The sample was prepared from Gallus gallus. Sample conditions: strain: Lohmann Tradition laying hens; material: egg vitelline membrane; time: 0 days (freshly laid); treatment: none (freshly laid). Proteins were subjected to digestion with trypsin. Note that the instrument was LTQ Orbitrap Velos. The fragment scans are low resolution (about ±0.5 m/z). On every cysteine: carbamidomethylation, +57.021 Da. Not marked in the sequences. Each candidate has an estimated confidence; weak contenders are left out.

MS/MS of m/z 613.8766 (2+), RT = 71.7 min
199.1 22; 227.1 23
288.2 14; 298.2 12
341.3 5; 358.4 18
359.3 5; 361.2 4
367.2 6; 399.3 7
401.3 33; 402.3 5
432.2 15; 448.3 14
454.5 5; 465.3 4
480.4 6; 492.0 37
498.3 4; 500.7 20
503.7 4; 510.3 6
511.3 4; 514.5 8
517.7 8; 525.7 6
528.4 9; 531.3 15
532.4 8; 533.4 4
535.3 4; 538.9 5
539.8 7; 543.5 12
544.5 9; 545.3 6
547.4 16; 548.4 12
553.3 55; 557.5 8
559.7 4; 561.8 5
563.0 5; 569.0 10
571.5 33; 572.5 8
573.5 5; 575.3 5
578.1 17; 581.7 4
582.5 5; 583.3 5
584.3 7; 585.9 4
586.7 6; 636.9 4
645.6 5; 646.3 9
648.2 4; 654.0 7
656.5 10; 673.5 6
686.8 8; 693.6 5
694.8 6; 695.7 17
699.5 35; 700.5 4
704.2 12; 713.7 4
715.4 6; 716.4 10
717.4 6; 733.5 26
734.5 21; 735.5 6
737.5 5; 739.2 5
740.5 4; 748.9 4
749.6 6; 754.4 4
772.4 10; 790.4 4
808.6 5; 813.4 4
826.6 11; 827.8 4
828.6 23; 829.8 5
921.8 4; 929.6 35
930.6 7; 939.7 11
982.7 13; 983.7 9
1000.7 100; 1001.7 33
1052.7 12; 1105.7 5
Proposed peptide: IIATEQGLLIR (prob. 0.99)
Modifications: none
Monoisotopic mass: 1225.7394 Da
Intensity explained: 46%
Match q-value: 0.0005
Protein: Semaphorin-3C (SEMA3C, O42236)
Residues: 621-631
Species: Gallus gallus
Measured neutral mass: 1225.739 Da
Order taken from the database: none
Fragment matches:
199.1 → a2
227.1 → b2
288.2 → y2
298.2 → b3
399.3 → b4
401.3 → y3
402.3 → y3 iso1
492.0 → y9-H2O²⁺
510.3 → b5-H2O
514.5 → y4
528.4 → b5
571.5 → y5
572.5 → y5 iso1
656.5 → b6
699.5 → y6
700.5 → y6 iso1
808.6 → b8-H2O
826.6 → b8
827.8 → b8 iso1
828.6 → y7
829.8 → y7 iso1
929.6 → y8
930.6 → y8 iso1
939.7 → b9
1000.7 → y9
1001.7 → y9 iso1
1052.7 → b10